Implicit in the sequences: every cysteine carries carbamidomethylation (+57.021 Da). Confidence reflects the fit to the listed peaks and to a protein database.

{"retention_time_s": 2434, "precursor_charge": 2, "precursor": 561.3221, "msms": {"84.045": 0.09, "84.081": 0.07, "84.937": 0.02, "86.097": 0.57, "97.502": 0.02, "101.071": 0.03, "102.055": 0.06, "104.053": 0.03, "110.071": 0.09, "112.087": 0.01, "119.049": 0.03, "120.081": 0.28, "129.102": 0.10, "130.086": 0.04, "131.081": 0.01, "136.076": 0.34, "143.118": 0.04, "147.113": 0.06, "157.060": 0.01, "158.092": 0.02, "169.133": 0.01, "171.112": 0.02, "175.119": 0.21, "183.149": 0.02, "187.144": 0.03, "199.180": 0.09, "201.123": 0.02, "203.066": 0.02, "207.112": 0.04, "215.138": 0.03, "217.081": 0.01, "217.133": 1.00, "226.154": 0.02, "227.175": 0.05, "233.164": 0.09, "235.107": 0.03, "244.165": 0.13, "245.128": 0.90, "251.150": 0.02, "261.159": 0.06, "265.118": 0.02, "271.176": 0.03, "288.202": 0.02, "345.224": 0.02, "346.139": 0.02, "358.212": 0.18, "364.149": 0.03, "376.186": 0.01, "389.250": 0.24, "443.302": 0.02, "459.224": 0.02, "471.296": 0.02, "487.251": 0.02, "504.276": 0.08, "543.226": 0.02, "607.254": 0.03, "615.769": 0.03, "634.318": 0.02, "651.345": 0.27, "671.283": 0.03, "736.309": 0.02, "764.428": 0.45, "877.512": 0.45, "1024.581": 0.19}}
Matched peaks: y(1) (175.12); y(2) (288.20); y(3) (389.25); y(4) (504.28); y(5) (651.35); y(6) (764.43); y(7) (877.51); y(8) (1024.58); b(2) (245.13); b(3) (358.21); b(4) (471.30); y(1)-NH3 (158.09); y(2)-NH3 (271.18); y(4)-NH3 (487.25); y(5)-NH3 (634.32); a(2) (217.13); a(4) (443.30); TL-CO internal (187.14); II-CO internal (199.18); TL internal (215.14); DT internal (217.08); II internal (227.18); FI-CO internal (233.16); FI internal (261.16); FDT-H2O internal (346.14); FDT internal (364.15); IFD internal (376.19); immonium L/I (86.10); immonium R-NH3 (112.09); immonium F (120.08)
Possible identities:
#1 PFIIFDTLR (prob. 99%)
Elemental formula: C55H84N12O13
Monoisotopic mass: 1120.6281 Da
Precursor error: +1.4 ppm
Explained intensity: 78%
Order not shown by the fragments: none

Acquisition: The sample: organism: SEM1b microbial consortium (Ruminiclostridium thermocellum, Coprothermobacter proteolyticus, Methanothermobacter thermautotrophicus and others); material: cells from culture; medium: spruce cellulose medium; time: 18 h. Proteins were digested with trypsin. Spectra were recorded on Q Exactive using HCD fragmentation.